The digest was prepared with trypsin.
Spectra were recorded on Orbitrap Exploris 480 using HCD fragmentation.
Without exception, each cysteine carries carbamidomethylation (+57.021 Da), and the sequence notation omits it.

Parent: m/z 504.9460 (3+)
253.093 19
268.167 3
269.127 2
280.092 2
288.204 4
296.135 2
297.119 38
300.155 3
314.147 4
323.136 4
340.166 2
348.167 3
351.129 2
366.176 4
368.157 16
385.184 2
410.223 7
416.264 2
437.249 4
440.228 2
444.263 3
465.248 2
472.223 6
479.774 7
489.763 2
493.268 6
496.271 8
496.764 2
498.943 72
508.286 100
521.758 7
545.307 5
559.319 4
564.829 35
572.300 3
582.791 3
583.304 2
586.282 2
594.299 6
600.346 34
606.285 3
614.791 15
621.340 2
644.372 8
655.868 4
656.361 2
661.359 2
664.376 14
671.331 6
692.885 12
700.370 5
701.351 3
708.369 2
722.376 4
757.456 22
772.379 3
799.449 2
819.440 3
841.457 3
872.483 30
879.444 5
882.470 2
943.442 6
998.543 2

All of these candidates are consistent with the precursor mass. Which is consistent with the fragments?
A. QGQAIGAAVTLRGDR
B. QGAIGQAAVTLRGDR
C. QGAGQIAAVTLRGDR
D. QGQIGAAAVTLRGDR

Best fit: A
Counting the matched b and y ions gives 8 for A, 4 for B, 6 for C and 6 for D.

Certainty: firm
What each peak is: 296.135 is b3-18 | 297.119 is b3-17 | 314.147 is b3 | 368.157 is b4-17 | 385.184 is b4 | 479.774 is y9^2 | 498.943 is precursor-18^3 | 508.286 is y10^2 | 564.829 is y11^2 | 600.346 is y12^2 | 655.868 is y13-17^2 | 664.376 is y13^2 | 692.885 is y14^2 | 700.370 is y6-17 | 799.449 is y7-17 | 998.543 is y10-17
Likely interfering peptide: HDLVEQLR, charge 2, m/z 505.27; its peaks: 253.093 is b2 | 288.204 is y2 | 366.176 is b3 | 416.264 is y3 | 465.248 is b4 | 545.307 is y4 | 644.372 is y5 | 757.456 is y6 | 872.483 is y7